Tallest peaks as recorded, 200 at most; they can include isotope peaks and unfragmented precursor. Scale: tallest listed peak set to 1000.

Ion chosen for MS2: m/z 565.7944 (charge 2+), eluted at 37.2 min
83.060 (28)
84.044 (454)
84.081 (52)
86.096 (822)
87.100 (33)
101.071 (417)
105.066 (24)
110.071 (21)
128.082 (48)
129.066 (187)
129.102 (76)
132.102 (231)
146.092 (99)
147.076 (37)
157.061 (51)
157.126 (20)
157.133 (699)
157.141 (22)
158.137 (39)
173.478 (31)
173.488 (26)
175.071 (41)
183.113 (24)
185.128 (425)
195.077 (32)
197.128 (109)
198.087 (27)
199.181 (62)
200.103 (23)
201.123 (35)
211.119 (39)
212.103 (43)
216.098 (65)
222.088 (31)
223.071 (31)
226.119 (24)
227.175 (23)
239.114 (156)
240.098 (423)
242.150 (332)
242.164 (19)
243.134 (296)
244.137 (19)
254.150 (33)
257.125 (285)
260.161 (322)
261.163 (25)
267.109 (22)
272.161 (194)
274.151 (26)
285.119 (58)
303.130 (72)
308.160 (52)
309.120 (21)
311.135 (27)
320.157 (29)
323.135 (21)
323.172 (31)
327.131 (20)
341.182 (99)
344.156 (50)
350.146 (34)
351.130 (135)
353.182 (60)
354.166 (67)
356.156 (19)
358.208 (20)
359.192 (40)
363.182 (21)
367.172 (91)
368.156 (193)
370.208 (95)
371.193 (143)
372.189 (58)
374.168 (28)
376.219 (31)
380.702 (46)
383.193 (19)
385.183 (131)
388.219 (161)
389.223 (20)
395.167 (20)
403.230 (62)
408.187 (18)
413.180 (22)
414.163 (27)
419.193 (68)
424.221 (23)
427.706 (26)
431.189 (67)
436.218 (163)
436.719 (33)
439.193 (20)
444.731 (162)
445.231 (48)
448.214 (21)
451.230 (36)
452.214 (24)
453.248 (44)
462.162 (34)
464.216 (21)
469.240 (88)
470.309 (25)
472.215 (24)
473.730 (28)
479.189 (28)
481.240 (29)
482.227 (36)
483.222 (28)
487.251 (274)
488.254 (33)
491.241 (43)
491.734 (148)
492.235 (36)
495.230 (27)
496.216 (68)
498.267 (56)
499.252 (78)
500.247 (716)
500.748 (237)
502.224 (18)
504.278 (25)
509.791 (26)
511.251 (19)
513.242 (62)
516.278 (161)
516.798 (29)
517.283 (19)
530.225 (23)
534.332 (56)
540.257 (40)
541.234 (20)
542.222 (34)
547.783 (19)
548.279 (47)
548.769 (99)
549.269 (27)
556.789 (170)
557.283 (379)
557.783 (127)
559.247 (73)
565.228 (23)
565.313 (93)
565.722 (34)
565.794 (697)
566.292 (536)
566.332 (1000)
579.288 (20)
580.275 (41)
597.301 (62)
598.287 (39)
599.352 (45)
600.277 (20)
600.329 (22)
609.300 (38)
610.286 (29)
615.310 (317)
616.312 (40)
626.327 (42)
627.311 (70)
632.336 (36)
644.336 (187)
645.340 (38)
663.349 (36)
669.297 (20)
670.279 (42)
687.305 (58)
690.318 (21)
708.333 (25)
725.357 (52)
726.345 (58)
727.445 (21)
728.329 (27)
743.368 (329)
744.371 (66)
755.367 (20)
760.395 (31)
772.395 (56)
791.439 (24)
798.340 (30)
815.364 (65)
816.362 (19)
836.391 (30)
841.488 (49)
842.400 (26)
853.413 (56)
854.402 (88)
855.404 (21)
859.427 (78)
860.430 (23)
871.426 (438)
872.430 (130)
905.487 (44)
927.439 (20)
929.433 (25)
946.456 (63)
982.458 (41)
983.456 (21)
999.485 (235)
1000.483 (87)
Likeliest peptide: ALSSQQQQQL [99%]
Calculated mass: 1129.5728 Da
Mass error: +1.3 ppm
Matched intensity: 60%
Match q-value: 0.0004
Neutral mass: 1129.574 Da
Fragment ions:
84.044: immonium Q-NH3
86.096: immonium L/I
87.100: immonium L/I iso1
101.071: immonium Q
132.102: y1
147.076: internal SS-CO
157.061: internal SS-H2O
157.133: a2
158.137: a2 iso1
175.071: internal SS
183.113: internal LS-H2O
185.128: b2
198.087: internal SQ-H2O
201.123: internal LS
216.098: internal SQ
242.150: y2-H2O
243.134: y2-NH3
244.137: y2-NH3 iso1
254.150: b3-H2O
257.125: internal QQ
260.161: y2
261.163: y2 iso1
272.161: b3
285.119: internal SSQ-H2O
303.130: internal SSQ
341.182: b4-H2O
344.156: internal SQQ
359.192: b4
370.208: y3-H2O
371.193: y3-NH3
385.183: internal QQQ
388.219: y3
389.223: y3 iso1
431.189: internal SSQQ
469.240: b5-H2O
472.215: internal SQQQ
487.251: b5
488.254: b5 iso1
498.267: y4-H2O
499.252: y4-NH3
513.242: internal QQQQ
516.278: y4
517.283: y4 iso1
556.789: prec-H2O 2+
557.283: prec-NH3 2+
557.783: prec-NH3 2+ iso1
565.794: prec 2+
566.292: prec 2+ iso1
597.301: b6-H2O
598.287: b6-NH3
615.310: b6
616.312: b6 iso1
627.311: y5-NH3
644.336: y5
645.340: y5 iso1
725.357: b7-H2O
726.345: b7-NH3
743.368: b7
744.371: b7 iso1
755.367: y6-NH3
772.395: y6
842.400: y7-NH3
853.413: b8-H2O
854.402: b8-NH3
855.404: b8-NH3 iso1
859.427: y7
860.430: y7 iso1
871.426: b8
872.430: b8 iso1
929.433: y8-NH3
946.456: y8
982.458: b9-NH3
983.456: b9-NH3 iso1
999.485: b9
1000.483: b9 iso1

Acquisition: The material is from Homo sapiens. Digestion enzyme: none used. Measured on Orbitrap Fusion (HCD).